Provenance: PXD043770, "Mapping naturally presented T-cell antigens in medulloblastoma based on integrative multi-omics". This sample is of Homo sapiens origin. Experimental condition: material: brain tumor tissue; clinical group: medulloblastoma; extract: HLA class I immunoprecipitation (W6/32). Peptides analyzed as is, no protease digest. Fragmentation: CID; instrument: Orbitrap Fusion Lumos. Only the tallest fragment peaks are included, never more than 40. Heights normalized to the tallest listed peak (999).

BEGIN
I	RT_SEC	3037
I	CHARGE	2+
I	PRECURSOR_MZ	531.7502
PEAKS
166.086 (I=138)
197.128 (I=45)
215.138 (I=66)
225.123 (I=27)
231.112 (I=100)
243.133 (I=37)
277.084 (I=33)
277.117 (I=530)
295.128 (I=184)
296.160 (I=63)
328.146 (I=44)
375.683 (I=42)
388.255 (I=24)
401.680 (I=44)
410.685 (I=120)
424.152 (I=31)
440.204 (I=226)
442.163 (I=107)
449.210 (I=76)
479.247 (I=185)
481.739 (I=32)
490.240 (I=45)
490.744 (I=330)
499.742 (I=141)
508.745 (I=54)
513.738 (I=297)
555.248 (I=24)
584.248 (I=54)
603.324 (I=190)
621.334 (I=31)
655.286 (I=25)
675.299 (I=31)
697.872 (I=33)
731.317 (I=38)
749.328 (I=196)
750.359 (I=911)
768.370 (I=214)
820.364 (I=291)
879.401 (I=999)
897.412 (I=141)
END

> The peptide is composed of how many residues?
Its length is 9 residues.

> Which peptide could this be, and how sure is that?
EIAGHIM[Oxidation]EF
Confidence in the match: 0.99

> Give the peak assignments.
y1 (166.086), a2 (215.138), b2-H2O (225.123), b2 (243.133), M[Oxidation]E internal (277.084), y2-H2O (277.117), y2 (295.128), b3-H2O (296.160), b7-H2O++ (375.683), y7-H2O++ (401.680), y7++ (410.685), y3-H2O (424.152), b8-H2O++ (440.204), y3 (442.163), b8++ (449.210), b5-H2O (490.240), y4 (555.248), b6-H2O (603.324), b6 (621.334), y6-H2O (731.317), y6 (749.328), b7-H2O (750.359), b7 (768.370), y7 (820.364), b8-H2O (879.401), b8 (897.412)